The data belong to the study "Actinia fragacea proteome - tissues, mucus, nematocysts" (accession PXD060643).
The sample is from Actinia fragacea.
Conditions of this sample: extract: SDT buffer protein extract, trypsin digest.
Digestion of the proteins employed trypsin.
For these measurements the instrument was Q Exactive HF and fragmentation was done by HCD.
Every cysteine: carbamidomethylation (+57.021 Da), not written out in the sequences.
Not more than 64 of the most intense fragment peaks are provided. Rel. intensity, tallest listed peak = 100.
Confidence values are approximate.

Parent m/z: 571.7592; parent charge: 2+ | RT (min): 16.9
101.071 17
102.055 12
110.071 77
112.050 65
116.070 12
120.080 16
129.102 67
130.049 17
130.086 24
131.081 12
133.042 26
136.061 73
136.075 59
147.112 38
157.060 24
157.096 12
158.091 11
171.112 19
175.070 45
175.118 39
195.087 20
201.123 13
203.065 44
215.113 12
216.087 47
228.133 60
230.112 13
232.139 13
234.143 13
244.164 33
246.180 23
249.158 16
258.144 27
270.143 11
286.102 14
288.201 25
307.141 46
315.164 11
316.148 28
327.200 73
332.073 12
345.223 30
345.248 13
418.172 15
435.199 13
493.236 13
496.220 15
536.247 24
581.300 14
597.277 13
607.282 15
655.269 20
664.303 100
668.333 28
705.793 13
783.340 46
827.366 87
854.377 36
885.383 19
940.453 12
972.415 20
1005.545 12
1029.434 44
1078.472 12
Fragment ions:
175.118 y1 +R
232.139 y2 +G
581.300 y5 +SYV
668.333 y6 +S
885.383 y8 +GC
972.415 y9 +S
1029.434 y10 +G
171.112 b2 +IG
258.144 b3 +S
315.164 b4 +G
158.091 y1-NH3
215.113 y2-NH3
133.042 immonium C(cam)
136.075 immonium Y
Putative peptide: IGSGCSSYVGR
P(correct): 90%
Calculated mass: 1141.5186 Da
Bond coverage: 8 of 10
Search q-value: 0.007
Order not shown by the fragments: S7-V9